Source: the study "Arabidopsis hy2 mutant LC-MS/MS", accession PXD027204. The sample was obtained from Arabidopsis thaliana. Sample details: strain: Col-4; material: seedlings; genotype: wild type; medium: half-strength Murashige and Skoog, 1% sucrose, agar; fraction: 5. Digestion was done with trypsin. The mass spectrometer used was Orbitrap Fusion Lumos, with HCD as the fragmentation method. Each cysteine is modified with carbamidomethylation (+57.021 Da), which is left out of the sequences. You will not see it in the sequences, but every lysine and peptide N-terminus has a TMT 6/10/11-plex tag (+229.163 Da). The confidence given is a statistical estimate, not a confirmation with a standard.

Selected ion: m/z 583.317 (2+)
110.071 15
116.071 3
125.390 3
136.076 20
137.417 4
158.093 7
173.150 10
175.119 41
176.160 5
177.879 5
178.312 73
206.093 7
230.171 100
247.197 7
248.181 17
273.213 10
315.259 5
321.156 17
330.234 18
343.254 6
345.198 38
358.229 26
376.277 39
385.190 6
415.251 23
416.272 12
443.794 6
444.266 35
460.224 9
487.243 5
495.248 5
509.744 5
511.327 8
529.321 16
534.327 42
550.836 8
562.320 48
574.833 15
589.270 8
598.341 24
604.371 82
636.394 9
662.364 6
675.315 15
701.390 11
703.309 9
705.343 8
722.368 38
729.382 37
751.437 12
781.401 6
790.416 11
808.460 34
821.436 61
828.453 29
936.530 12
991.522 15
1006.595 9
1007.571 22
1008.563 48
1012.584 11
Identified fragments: y1+ +R at 175.119, y6+ at 722.368, y7+ +V at 821.436, b1+ +D at 345.198, b2+ +V at 444.266, b4+ +PG at 598.341, b5+ +M at 729.382, b6+ +V at 828.453, b7+ +Y at 991.522, y1-NH3+ at 158.093, y2-NH3+ at 321.156, y6-NH3+ at 705.343, a2+ at 416.272, a5+ at 701.390, internal VPGM at 385.190, Y immonium at 136.076, whole tag at 230.171
Best hit: DVPGMVYR
How sure: confident
Other possibilities: none found
Monoisotopic mass: 1164.6164 Da
Bonds covered: 6 of 7
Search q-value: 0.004
Protein match: Beta-galactosidase 6 (BGAL6, Q9FFN4)
Organism: Arabidopsis thaliana
Observed mass: 1164.619 Da